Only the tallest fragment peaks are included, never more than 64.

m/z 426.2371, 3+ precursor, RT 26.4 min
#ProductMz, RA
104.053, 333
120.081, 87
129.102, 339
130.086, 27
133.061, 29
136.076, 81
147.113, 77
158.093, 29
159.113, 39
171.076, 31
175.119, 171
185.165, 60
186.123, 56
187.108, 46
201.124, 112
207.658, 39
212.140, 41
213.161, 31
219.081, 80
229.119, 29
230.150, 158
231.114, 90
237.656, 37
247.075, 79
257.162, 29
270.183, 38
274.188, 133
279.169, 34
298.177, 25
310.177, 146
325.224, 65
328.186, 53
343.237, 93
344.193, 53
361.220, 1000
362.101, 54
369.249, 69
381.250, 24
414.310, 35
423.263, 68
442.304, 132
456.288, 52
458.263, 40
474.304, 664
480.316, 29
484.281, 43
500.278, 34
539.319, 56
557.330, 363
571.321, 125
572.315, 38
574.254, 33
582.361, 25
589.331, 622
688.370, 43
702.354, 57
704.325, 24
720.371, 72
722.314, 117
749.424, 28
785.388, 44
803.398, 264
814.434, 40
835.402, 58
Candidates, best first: {"TKLVDMDLSVR": "firm"}
Mods: none | Elemental formula: C54H97N15O18S | Cleavages seen: 9 of 10 | From protein: DNA-directed RNA polymerase subunit alpha (rpoA, F0RF18) | Position in protein: 259-269 | Observed mass: 1275.689 Da | Order not fixed by the main ion series: T1-K2
Fragment ions: 104.053 [imm. M]; 158.093 [y1-NH3]; 159.113 [internal SV-CO]; 175.119 [y1]; 185.165 [internal LV-CO]; 187.108 [internal SV]; 201.124 [internal LS]; 212.140 [b2-H2O]; 213.161 [internal LV]; 219.081 [internal DM-CO]; 229.119 [internal DL]; 230.150 [b2]; 237.656 [y4++]; 247.075 [internal DM]; 257.162 [y2-NH3]; 274.188 [y2]; 279.169 [b5++]; 325.224 [b3-H2O]; 328.186 [internal LVD]; 343.237 [b3]; 344.193 [y3-NH3]; 361.220 [y3]; 362.101 [internal DMD]; 414.310 [a4]; 442.304 [b4]; 474.304 [y4]; 539.319 [b5-H2O]; 557.330 [b5]; 571.321 [y5-H2O]; 589.331 [y5]; 688.370 [b6]; 720.371 [y6]; 785.388 [b7-H2O]; 803.398 [b7]; 835.402 [y7]

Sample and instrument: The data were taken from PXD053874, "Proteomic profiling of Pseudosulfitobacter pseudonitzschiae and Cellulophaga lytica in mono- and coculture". Species listed for the study: Cellulophaga lytica and Pseudosulfitobacter pseudonitzschiae. The sample: material: cells from agar colonies; medium: RMAR agar (1.2% agar). Proteins were subjected to digestion with trypsin. Instrument and fragmentation method: Orbitrap Exploris 480, HCD.